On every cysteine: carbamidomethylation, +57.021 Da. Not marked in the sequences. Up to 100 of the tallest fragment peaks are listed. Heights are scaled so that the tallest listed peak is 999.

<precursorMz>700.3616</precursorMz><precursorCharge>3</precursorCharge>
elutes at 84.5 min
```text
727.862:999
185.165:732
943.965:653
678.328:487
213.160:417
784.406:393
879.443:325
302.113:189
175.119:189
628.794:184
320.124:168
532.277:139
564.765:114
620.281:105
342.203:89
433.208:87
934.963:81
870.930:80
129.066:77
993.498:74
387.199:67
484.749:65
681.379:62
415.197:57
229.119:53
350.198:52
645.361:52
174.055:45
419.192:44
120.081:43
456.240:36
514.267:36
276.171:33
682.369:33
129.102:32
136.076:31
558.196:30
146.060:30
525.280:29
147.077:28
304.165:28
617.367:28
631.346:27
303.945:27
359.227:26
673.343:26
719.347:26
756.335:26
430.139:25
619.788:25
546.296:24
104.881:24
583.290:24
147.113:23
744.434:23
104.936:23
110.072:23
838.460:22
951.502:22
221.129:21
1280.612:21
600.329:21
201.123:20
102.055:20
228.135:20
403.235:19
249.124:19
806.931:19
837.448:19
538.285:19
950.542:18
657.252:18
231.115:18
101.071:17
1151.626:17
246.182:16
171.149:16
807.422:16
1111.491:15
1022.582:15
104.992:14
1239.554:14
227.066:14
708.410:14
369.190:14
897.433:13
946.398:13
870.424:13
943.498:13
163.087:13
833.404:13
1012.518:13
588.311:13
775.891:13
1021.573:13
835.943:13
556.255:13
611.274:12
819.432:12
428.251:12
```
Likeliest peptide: LVEW(+3.99)IVVQCGPDVGRPDR
Chance of being right: 0.90
PTMs: oxidation to kynurenine on W4
Formula: C91H147N27O28S
Monoisotopic mass: 2098.0630 Da
Precursor mass error: +0.0 ppm
Share of listed intensity explained: 86%
Bond coverage: 13 of 17
From protein: Transgelin (Tagln, P37804)
Location: 30-47
Protein's organism: Mus musculus
Measured neutral mass: 2098.063 Da
Stretches of unproven order: P11-D12, V13-R15, P16-D17
Identified fragments: immonium Q = 101.071; immonium E = 102.055; y1 = 175.119; a2 = 185.165; int. VE-CO = 201.123; b2 = 213.160; int. VQ = 228.135; int. VE = 229.119; int. W(+3.99)I-CO = 276.171; int. EW(+3.99)-H2O = 302.113; int. W(+3.99)I = 304.165; int. EW(+3.99) = 320.124; b3 = 342.203; y6 2+ = 350.198; y3-H2O = 369.190; y3 = 387.199; int. W(+3.99)IV = 403.235; int. EW(+3.99)I-H2O = 415.197; int. VEW(+3.99) = 419.192; int. CGPD = 430.139; int. EW(+3.99)I = 433.208; y8 2+ = 456.240; y9 2+ = 484.749; b4-H2O = 514.267; int. PDVGR = 525.280; b4 = 532.277; y10-NH3 2+ = 556.255; y10 2+ = 564.765; y5-NH3 = 583.290; a5 = 617.367; y11-H2O 2+ = 619.788; y11-NH3 2+ = 620.281; y11 2+ = 628.794; b5 = 645.361; y12 2+ = 678.328; y6-H2O = 681.379; y6-NH3 = 682.369; y13-NH3 2+ = 719.347; y13 2+ = 727.862; b6 = 744.434; y14-NH3 2+ = 775.891; y14 2+ = 784.406; y15-NH3 2+ = 870.930; y15 2+ = 879.443; y16-H2O 2+ = 934.963; y16 2+ = 943.965; y17 2+ = 993.498; y10-NH3 = 1111.491; y11-NH3 = 1239.554

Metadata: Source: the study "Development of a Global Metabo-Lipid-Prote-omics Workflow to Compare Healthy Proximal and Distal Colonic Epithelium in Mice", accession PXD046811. The sample was sourced from Mus musculus. Recorded for this sample: genotype: wild type; health: healthy. Protein digestion was performed with trypsin. Instrument: Q Exactive HF-X (fragmentation by HCD).